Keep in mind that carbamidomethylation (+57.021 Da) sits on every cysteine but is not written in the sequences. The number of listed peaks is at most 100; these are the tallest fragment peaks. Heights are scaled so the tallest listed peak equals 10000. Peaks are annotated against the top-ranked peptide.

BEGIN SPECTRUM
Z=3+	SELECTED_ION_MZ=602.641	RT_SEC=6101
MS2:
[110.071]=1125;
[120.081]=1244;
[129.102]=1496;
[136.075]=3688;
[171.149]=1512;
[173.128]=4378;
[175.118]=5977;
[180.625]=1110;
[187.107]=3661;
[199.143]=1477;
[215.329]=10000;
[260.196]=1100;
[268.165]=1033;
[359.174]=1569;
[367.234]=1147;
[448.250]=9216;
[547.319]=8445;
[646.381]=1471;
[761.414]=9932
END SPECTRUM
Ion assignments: y1 (175.118), y4 (448.250), y5 (547.319), y6 (646.381), y7 (761.414), b2 (199.143), b3 (359.174), a2 (171.149), internal VS (187.107)
Best match: VVCVGGGDTSIDVVSVSR, probability 90%
Elemental formula: C74H128N22O28S
Calculated monoisotopic mass: 1804.8989 Da
Cleavages seen: 7 of 17
Precursor neutral mass: 1804.901 Da

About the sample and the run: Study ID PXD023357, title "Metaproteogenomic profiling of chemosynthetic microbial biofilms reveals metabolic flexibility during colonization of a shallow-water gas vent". Recorded for this sample: organism: microbial mat metagenome (Epsilon- and Gammaproteobacteria); material: filamentous microbial biofilm; setting: shallow-water marine gas vent, about 3 m depth; extract: total protein, Laemmli buffer and urea, in-gel trypsin digest; method: label-free nanoLC-MS/MS, C18, Q Exactive HF, data-dependent acquisition. Proteins were proteolysed with trypsin.